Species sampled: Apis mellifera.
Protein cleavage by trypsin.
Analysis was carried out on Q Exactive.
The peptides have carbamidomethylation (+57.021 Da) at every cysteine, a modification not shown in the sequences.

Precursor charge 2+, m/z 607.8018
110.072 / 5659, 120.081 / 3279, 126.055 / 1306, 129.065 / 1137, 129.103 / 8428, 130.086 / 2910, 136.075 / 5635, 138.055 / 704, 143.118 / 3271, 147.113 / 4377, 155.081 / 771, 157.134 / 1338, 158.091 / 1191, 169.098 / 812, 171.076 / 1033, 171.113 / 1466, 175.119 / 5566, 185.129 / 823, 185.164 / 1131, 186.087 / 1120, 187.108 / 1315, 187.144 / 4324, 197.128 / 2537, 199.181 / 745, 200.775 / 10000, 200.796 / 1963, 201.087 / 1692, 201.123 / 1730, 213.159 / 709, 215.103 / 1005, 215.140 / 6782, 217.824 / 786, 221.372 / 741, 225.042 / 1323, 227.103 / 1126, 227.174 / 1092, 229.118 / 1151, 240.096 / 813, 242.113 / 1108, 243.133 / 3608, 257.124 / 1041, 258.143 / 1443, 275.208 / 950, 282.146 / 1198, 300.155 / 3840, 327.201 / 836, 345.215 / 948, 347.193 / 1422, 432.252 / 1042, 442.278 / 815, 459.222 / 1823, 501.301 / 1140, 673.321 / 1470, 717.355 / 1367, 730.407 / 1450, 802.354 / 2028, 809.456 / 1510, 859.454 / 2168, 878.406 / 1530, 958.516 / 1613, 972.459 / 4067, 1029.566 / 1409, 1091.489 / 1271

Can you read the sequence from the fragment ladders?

Precursor at m/z 607.8018 and 2+, hence neutral mass 1213.589 Da.

y ladder, read from the C-terminal end, beginning with water plus a proton (19.018):
y1 147.113: +128.095 = K
y3 347.193: +200.080 = tentatively A + E, order unknown
y5 673.321: +326.128 = perhaps Y + Y
y6 802.354: +129.033 = E
y8 972.459: +170.105 = tentatively A + V, or G + L/I, order unknown
From the final y ion to the full peptide (MH+): 242.14 = tentatively E + L/I, or K + N, order unknown

b ions in order from the N-terminus, measured from a proton (1.007):
b2 243.133: +242.126 = tentatively E + L/I, or K + N, order unknown
b3 300.155: +57.022 = G

From b 300.155, y 802.354 and the neutral mass: 113.09 = L/I

Reading, N- to C-terminus: [242.126 Da]GLE[326.128 Da][200.080 Da]K (unresolved stretches are given as masses). Leu and Ile weigh the same, so both are written L.

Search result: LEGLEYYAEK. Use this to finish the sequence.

Gap 242.126 -> LE (242.127)
Gap 326.128 -> YY (326.127)
Gap 200.080 -> AE (200.080)
Calculated mass 1213.587 Da; observed 1213.589 Da.

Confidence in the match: very strong
Interpreted peaks: 129.103 y1-H2O | 130.086 y1-NH3 | 136.075 immonium Y | 147.113 y1 | 215.140 a2 | 243.133 b2 | 258.143 y2-H2O | 282.146 b3-H2O | 300.155 b3 | 347.193 y3 | 673.321 y5 | 802.354 y6 | 972.459 y8
Another precursor seems to contribute: NAAVEALELER [z=2] - 175.119 y1 | 186.087 b2 | 257.124 b3 | 730.407 y6 | 859.454 y7 | 958.516 y8